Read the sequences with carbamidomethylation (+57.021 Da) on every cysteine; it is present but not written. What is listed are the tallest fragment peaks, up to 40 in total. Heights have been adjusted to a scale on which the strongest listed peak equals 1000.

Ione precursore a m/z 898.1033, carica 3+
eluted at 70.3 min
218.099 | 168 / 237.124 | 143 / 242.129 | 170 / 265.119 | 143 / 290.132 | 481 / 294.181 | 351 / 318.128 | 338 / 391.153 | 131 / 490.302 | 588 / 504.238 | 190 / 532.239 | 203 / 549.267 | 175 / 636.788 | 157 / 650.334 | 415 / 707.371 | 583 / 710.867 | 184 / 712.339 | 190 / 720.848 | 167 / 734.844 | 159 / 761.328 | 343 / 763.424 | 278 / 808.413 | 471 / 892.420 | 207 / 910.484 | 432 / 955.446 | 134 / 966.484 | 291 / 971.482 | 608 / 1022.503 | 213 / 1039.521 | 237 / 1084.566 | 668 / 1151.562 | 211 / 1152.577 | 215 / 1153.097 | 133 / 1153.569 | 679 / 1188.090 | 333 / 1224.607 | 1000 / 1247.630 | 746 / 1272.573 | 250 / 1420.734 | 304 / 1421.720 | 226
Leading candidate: WMADKEPDKGNPVANEFICPVFK
Match confidence: very strong
Modified residues: only the fixed ones
Elemental formula: C122H182N30O35S2
Precursor mass error: +2.1 ppm
Cleavages seen: 12 of 22
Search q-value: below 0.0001
Precursor neutral mass: 2691.288 Da
Peak labels:
| m/z | ion |
|---|---|
| 294.18 | y2 +FK |
| 490.30 | y4 +PV |
| 650.33 | y5 +C |
| 763.42 | y6 +I |
| 910.48 | y7 +F |
| 1039.52 | y8 +E |
| 1153.57 | y9 +N |
| 1224.61 | y10 +A |
| 1420.73 | y12 +PV |
| 710.87 | y12++ |
| 966.48 | y17++ |
| 1152.58 | y20++ +DKE |
| 1188.09 | y21++ +A |
| 318.13 | b2 +WM |
| 761.33 | b6 |
| 1272.57 | b11 |
| 636.79 | b11++ |
| 734.84 | b13++ +PV |
| 1022.50 | y8-NH3 |
| 290.13 | a2 |
| 892.42 | p-NH3+++ |
Apparently also in the isolation window: YTGNLYLYTPYSVNK, charge 2, m/z 898.45; its peaks: b2 265.12, b5 549.27, y6 707.37, y7 808.41, y8 971.48, y9 1084.57, y10 1247.63

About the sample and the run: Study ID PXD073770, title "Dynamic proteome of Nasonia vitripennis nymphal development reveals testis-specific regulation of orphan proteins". Sample: Nasonia vitripennis. Proteins were digested with trypsin. What were the spectra measured on? Q Exactive HF.